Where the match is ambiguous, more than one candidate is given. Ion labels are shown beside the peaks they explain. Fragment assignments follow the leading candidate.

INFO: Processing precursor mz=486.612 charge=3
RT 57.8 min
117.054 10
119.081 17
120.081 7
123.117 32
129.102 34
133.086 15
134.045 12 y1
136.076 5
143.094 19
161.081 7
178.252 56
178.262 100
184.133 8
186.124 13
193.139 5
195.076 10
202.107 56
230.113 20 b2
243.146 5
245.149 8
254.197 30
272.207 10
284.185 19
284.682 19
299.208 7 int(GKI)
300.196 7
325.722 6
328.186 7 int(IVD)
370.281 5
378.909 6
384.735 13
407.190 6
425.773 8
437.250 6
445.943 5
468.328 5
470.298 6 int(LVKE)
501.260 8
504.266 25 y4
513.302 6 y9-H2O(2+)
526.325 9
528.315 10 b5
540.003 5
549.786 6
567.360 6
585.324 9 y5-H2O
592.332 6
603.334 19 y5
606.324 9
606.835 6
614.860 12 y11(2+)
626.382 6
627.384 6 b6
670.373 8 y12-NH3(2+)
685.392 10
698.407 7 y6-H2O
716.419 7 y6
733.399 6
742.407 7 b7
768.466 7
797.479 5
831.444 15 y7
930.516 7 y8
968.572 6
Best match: TQGKIVDLVKELD
Estimated probability: 99%
Elemental formula: C64H112N16O22; Theoretical neutral mass: 1456.8137 Da; Share of listed intensity explained: 23%; From protein: Alpha-1-antitrypsin (SERPINA1, P01009); Position in protein: 189-201; Organism: Homo sapiens; Observed mass: 1456.814 Da

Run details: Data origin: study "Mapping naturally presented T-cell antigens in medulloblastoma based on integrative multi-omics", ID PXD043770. organism=Homo sapiens. Sample conditions: material: brain tumor tissue; clinical group: medulloblastoma; extract: HLA class II immunoprecipitation (Tü39 and L243). No protease digestion was performed before the peptides were measured. Measured on Orbitrap Fusion Lumos (HCD).